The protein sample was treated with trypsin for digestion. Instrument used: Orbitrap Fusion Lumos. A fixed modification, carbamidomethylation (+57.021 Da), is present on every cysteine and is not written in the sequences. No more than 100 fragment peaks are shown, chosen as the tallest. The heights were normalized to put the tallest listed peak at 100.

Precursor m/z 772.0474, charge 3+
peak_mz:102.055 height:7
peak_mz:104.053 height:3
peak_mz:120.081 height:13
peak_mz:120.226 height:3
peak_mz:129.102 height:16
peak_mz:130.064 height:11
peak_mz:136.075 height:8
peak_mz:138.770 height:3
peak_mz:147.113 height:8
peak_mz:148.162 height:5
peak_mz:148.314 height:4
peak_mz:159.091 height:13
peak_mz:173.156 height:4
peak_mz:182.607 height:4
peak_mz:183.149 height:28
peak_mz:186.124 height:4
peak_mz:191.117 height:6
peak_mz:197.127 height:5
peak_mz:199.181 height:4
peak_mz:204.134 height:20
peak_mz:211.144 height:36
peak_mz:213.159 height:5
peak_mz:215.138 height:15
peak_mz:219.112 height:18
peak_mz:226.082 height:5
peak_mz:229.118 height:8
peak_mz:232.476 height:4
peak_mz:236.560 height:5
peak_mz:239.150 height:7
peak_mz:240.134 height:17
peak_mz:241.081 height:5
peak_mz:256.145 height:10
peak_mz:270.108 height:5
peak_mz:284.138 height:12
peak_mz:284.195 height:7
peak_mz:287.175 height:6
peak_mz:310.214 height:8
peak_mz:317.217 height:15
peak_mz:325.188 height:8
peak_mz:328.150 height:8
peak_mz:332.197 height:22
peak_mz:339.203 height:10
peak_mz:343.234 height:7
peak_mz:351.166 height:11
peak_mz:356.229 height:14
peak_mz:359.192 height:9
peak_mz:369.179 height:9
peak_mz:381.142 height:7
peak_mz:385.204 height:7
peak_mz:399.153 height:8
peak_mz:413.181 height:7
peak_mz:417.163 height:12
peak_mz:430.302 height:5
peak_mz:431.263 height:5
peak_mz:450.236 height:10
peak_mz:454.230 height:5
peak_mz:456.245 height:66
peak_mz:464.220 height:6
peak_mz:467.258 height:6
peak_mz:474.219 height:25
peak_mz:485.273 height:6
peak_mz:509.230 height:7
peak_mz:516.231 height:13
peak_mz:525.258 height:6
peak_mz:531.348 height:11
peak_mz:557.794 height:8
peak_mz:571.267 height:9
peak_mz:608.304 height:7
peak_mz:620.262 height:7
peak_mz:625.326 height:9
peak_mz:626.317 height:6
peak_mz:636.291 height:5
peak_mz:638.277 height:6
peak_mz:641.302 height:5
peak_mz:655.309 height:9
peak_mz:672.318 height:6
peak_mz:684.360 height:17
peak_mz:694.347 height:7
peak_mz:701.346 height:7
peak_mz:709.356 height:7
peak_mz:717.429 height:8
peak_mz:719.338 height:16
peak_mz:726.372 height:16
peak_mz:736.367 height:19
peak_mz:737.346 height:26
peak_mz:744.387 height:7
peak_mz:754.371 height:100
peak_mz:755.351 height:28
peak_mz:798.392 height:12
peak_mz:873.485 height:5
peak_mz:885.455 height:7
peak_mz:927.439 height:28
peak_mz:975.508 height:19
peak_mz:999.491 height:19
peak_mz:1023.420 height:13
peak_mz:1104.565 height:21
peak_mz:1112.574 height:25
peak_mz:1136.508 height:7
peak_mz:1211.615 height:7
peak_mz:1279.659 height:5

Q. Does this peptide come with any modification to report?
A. None to report.

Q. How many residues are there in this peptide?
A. Residue count: 19.

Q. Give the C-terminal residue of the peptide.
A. Residue: lysine (K).

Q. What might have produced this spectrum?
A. KETDPLNEPWEEEWTLLGK
How sure: 0.99

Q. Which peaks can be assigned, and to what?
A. 147.113 is y1, 204.134 is y2, 317.217 is y3, 430.302 is y4, 531.348 is y5, 717.429 is y6, 975.508 is y8, 1104.565 is y9, 694.347 is y11²⁺, 359.192 is b3, 474.219 is b4, 571.267 is b5, 684.360 is b6, 798.392 is b7, 927.439 is b8, 464.220 is b8²⁺, 129.102 is y1-H2O, 186.124 is y2-H2O, 240.134 is b2-H2O, 284.195 is int(LLG), 325.188 is int(PLN), 413.181 is int(EPW), 454.230 is int(PLNE), 102.055 is imm(E), 159.091 is imm(W)